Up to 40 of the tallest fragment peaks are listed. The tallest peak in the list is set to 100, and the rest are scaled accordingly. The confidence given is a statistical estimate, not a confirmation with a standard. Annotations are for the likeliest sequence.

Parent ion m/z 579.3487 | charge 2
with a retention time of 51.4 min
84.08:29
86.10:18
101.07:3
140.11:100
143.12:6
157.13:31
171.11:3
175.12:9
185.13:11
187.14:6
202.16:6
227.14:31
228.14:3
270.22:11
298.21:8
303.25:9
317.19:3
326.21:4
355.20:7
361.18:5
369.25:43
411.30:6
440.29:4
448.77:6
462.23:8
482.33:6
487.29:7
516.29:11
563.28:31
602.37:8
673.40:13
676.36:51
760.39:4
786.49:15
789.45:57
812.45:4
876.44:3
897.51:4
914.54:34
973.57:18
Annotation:
y3 +GRE	361.18
y4 +T	462.23
y5 +T	563.28
y6 +L	676.36
y7 +L	789.45
y8 +K[Propionyl]	973.57
y8 2+	487.29
b2 +AL	185.13
b3 +K[Propionyl]	369.25
b4 +L	482.33
b5 2+ +L	298.21
a2	157.13
int. LK[Propionyl]L	411.30
immonium L/I	86.10
Top candidate: ALK[Propionyl]LLTTGRE
Estimated probability: 90%
Other candidates: none found
Modified residues: propionylation on K3 | Chemical formula: C51H92N14O16 | Theoretical neutral mass: 1156.6816 Da | Precursor error: +1.1 ppm | Species: Homo sapiens | Stretches of unproven order: A1-L2, G8-E10

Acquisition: The sample material stems from Homo sapiens. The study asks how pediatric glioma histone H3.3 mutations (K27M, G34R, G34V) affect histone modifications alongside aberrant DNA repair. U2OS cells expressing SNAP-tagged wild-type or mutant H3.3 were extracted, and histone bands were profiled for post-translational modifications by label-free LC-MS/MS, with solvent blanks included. Recorded for this sample: strain: U2OS; material: cells (histone gel bands from total extract). The proteins had been digested by trypsin. Tandem mass spectra were obtained on Q Exactive HF by means of HCD fragmentation.